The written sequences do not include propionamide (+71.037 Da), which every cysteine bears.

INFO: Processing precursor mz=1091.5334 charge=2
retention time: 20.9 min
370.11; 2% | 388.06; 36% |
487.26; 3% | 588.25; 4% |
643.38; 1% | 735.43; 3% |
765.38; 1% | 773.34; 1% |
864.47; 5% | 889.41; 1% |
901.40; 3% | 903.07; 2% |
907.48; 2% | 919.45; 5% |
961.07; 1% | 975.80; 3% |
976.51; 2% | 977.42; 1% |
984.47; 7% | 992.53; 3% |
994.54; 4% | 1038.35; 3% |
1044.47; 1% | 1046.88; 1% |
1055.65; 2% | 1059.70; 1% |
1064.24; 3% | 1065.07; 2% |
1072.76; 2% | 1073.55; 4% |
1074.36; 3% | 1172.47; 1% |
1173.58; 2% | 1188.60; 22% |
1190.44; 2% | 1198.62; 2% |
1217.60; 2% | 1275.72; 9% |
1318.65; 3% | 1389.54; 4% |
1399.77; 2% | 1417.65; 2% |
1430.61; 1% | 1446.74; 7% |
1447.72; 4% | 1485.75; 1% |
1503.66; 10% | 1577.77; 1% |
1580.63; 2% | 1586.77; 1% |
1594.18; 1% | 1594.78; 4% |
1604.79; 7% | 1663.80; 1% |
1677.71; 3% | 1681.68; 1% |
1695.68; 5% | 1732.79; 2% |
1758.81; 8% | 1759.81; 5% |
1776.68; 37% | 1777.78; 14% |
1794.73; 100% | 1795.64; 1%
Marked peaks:
y(4) 388.06
y(5) +V 487.26
y(6) +T 588.25
y(7) +F 735.43
y(8) +E 864.47
y(9) +Q 992.53
y(11) +PV 1188.60
y(12) +S 1275.72
y(13) +N 1389.54
y(14) +G 1446.74
y(15) +G 1503.66
y(16) +T 1604.79
y(19) 2+ +YGE(+14.02) 984.47
b(10) 994.54
b(12) +PV 1190.44
b(13) +Q 1318.65
b(15) +EF 1594.78
b(16) +T 1695.68
b(17) +V 1794.73
b(16)-H2O 1677.71
b(17)-H2O 1776.68
b(17) iso1 1795.64
Peptide: ITYGE(+14.02)TGGNSPVQEFTVPGSK
Confidence: 85%
Close rivals: none found
Mods: methylation on E5
Chemical formula: C96H148N24O34
Precursor mass error: -3.1 ppm
Matched intensity: 73%
Backbone bonds with an ion: 13 of 20
Protein's organism: Homo sapiens
Order not shown by the fragments: I1-T2, Y3-E5, P11-V12, P18-K21

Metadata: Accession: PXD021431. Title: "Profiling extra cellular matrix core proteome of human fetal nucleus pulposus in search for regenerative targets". The sample under study is from Homo sapiens. Conditions of this sample: material: nucleus pulposus tissue; extract: total protein (RIPA and 2% SDS), SDS-PAGE pre-fractionated. The protease used was trypsin. Instrument: LTQ Orbitrap Velos (fragmentation by CID). MS2 resolution: low (0.5 m/z tolerance).